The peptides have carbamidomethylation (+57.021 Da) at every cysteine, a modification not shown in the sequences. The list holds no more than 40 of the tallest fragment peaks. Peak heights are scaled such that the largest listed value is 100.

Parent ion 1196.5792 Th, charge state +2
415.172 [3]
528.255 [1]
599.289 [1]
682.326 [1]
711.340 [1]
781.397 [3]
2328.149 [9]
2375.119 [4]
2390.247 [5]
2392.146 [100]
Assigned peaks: 711.34 y5, 415.17 b3, 528.26 b4, 599.29 b5, 682.33 b6-H2O, 781.40 b7-H2O, 2392.15 precursor
Possible identities: {"NNWLATVTLGQAGM(+15.99)HATYYHK": "toss-up"}
Measured neutral mass: 2391.144 Da

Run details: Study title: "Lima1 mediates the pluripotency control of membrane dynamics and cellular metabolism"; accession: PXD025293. The origin of the sample is Mus musculus. The digesting enzyme was trypsin. Mass spectrometer: timsTOF Pro. Charge deconvolution was applied to those fragments whose charge was readable.